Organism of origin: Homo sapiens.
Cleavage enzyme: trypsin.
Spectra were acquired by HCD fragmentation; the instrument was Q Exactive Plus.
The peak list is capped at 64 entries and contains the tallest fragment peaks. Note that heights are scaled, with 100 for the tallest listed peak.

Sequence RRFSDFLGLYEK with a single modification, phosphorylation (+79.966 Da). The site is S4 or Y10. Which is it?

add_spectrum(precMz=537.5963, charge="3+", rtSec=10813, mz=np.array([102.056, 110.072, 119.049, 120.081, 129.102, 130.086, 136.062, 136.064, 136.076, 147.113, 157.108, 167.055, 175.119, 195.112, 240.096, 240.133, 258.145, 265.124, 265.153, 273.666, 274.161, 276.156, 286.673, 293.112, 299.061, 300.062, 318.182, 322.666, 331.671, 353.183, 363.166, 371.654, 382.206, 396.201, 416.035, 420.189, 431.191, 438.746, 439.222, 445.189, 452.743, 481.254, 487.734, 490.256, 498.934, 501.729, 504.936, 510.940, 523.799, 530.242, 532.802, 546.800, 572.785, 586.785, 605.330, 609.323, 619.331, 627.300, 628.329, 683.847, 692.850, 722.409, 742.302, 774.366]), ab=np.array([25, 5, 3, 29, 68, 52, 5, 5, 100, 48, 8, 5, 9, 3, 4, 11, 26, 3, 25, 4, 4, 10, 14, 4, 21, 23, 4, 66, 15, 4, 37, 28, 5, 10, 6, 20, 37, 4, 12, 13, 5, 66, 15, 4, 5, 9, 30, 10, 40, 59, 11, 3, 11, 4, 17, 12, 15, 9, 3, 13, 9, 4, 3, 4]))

b5^2 at 371.654, b6^2 at 445.189 and b8^2 at 530.242 can be explained by S4 but not by Y10. Site assignment: S4 (RRFS(+79.97)DFLGLYEK).

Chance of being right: 0.99
Interpreted peaks: imm(E) = 102.056; imm(F) = 120.081; y1-H2O = 129.102; y1-NH3 = 130.086; imm(Y) = 136.076; y1 = 147.113; b2^2 = 157.108; y2-H2O = 258.145; b4-H3PO4^2 = 265.153; y2 = 276.156; int YE = 293.112; int FLG = 318.182; b5-H3PO4^2 = 322.666; b5^2 = 371.654; b6-H3PO4^2 = 396.201; y3 = 439.222; b6^2 = 445.189; b7-H3PO4^2 = 452.743; b8-H3PO4^2 = 481.254; b7^2 = 501.729; parent-H3PO4^3 = 504.936; b8^2 = 530.242; b9^2 = 586.785; y5 = 609.323; b10-H3PO4^2 = 619.331; b11-H3PO4^2 = 683.847; y6 = 722.409; b5 = 742.302